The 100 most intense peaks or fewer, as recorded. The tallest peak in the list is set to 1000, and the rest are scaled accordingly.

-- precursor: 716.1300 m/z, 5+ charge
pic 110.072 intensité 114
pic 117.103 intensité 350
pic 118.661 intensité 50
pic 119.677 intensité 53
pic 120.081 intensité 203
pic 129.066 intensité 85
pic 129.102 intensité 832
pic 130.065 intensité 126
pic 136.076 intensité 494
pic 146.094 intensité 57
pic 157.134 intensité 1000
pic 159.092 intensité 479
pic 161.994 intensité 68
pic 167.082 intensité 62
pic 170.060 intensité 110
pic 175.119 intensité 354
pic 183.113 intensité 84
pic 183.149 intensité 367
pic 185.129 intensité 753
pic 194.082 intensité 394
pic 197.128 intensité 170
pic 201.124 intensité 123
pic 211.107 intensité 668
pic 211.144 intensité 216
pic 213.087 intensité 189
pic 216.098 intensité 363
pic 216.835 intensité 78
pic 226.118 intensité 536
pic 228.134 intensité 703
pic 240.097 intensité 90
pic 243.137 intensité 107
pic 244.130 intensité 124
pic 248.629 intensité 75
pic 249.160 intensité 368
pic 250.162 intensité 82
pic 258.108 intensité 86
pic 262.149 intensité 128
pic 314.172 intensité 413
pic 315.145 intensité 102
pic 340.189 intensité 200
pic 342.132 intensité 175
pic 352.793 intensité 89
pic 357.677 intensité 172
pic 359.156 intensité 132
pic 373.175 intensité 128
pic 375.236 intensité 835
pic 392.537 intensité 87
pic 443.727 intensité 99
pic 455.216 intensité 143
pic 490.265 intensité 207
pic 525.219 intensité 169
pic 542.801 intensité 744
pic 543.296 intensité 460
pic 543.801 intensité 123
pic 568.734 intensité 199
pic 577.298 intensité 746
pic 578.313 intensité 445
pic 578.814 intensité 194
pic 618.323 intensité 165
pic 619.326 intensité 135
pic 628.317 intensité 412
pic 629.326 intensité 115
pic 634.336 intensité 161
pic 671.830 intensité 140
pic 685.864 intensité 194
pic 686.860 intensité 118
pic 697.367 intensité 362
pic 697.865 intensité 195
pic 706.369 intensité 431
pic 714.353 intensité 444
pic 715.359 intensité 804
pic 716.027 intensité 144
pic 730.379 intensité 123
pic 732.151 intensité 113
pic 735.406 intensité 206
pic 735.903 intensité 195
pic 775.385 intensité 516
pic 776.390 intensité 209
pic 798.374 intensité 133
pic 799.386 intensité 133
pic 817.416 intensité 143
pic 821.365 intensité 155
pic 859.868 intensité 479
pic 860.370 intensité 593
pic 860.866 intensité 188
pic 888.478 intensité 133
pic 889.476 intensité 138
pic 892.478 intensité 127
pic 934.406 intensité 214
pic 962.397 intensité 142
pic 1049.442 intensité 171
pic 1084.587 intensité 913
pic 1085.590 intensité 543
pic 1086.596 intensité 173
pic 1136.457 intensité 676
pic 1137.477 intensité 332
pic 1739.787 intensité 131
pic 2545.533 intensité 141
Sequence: VQEENKWQSPLEDKFPDEQ[Deamidated]LSSSC[Carbamidomethyl]HSDLSR (strong)
Modified residues: deamidation on Q19 and carbamidomethylation on C24
Formula: C151H230N42O57S
Monoisotopic mass: 3575.6111 Da
Precursor mass error: +0.7 ppm
Share of listed intensity explained: 26%
From protein: Dipeptidase 2 (DPEP2, Q9H4A9)
Location: 403-432
Organism: Homo sapiens
Neutral mass: 3575.614 Da
Order taken from the database: V1-Q2, E3-F15, P16-C24
Fragment annotation: 375.236 y3, 577.298 y5, 228.134 b2, 211.107 b2-NH3, 860.370 y15²⁺ isotope, 859.868 y15²⁺, 159.092 immonium W, 714.353 y6, 175.119 y1, 490.265 y4, 120.081 immonium F, 340.189 internal PLE, 860.866 y15²⁺ 2nd isotope, 342.132 internal PDE, 357.677 y6²⁺, 455.216 internal PLED, 373.175 internal EDK, 262.149 y2, 730.379 internal PLEDKF, 110.072 immonium H

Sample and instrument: The biological material was derived from Homo sapiens. Digestion was done with trypsin. Fragmented using HCD.